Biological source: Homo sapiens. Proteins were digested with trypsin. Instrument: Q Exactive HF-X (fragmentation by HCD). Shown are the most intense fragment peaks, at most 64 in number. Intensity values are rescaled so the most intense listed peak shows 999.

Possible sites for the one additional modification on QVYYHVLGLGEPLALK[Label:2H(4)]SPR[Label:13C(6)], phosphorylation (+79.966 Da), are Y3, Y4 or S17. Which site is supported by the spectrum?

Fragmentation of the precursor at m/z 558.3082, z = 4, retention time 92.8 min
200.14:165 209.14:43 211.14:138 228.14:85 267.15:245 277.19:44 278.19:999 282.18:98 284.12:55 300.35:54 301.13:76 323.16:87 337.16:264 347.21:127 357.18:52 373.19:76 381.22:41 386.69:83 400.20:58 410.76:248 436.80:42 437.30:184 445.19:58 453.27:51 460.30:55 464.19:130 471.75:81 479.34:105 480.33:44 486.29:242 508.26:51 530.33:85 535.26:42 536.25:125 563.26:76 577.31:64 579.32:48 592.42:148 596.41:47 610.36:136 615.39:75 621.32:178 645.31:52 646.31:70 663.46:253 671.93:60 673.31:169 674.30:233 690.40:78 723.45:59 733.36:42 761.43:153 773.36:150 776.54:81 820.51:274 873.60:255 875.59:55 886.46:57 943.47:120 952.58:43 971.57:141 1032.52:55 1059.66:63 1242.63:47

With the modification on S17 there is a fit to y_8 2+ at 486.29, y_6 at 761.43 and y_8 at 971.57; with it on Y4 there is not. Modification at S17 explains y_8 2+ at 486.29, y_6 at 761.43 and y_8 at 971.57; modification at Y3 does not. The modification sits at S17, so the peptide is QVYYHVLGLGEPLALK[Label:2H(4)]S[Phospho]PR[Label:13C(6)].

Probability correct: 0.99
Annotation:
278.19: y_2
337.16: b_5-H2O 2+
873.60: y_8-H3PO4
663.46: y_6-H3PO4
486.29: y_8 2+
674.30: b_5-NH3
437.30: y_8-H3PO4 2+
621.32: b_11-H2O 2+
673.31: b_5-H2O
200.14: a_2
761.43: y_6
773.36: b_6-NH3
592.42: y_5-H3PO4
971.57: y_8
211.14: internal PL
464.19: internal YYH
347.21: y_3-H3PO4
536.25: b_4-H2O
943.47: b_8-NH3
479.34: y_4-H3PO4
282.18: internal PLA
228.14: b_2
530.33: y_10-H3PO4 2+
386.69: b_6-H2O 2+
471.75: b_8-H2O 2+
776.54: y_7-H3PO4
690.40: y_5
373.19: b_3-H2O
563.26: internal VYYH
301.13: internal YH
615.39: y_12-H3PO4 2+
577.31: y_4
1059.66: y_10-H3PO4
671.93: y_13-H3PO4 2+
445.19: y_3
400.20: internal YHV
886.46: b_7-NH3
284.12: internal GEP
357.18: internal GLGE
579.32: y_10 2+
1242.63: b_11-NH3
381.22: y_6 2+